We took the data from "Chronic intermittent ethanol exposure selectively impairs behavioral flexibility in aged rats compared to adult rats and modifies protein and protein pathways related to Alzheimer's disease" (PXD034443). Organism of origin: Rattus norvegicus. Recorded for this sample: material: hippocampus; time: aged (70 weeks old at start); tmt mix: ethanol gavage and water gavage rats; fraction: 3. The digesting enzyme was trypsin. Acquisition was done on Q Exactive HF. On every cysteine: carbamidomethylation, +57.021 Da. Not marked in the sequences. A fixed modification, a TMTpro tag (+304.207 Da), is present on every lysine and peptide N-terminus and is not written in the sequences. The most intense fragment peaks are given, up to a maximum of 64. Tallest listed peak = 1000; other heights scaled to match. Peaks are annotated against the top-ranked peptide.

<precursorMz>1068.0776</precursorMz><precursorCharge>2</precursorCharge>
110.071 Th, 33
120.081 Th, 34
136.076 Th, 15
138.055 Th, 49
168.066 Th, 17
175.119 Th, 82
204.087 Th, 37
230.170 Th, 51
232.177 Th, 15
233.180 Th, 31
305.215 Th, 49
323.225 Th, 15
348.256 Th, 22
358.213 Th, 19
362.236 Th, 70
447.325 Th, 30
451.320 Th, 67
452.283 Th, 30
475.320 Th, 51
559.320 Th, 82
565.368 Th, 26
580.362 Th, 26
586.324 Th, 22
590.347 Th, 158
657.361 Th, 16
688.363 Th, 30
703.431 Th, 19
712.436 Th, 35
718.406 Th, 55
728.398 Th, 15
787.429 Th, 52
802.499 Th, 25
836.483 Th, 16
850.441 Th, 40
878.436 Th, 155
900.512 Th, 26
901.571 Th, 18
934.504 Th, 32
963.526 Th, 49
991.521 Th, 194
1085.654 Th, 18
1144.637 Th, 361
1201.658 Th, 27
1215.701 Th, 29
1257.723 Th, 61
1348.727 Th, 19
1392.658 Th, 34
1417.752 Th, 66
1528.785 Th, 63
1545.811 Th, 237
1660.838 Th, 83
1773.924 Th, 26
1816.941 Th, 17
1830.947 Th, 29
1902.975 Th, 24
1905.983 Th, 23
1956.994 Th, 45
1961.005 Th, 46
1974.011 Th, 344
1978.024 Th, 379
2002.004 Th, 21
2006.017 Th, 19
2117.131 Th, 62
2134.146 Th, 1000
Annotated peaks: 120.081 imm F; 175.119 y1; 305.215 cleaved tag; 358.213 PLF internal; 362.236 b1; 447.325 a2; 475.320 b2; 559.320 y5; 586.324 PLFVE internal; 590.347 b3; 657.361 PLFVEA internal; 688.363 y6; 718.406 b4; 787.429 y7; 850.441 a5; 878.436 b5; 934.504 y8; 963.526 a6; 991.521 b6; 1144.637 y10; 1201.658 b8; 1257.723 y11; 1348.727 b9; 1417.752 y12; 1528.785 y13-NH3; 1545.811 y13; 1660.838 y14; 1773.924 y15
Ranked matches:
1. GIDQCIPLFVEAALER - 0.99
Molecular formula: C89[13C]7H156N22[15N]2O28S; Monoisotopic mass: 2134.1417 Da; Error: -0.5 ppm; Share of listed intensity explained: 45%; Order not fixed by the main ion series: P7-L8, A12-E15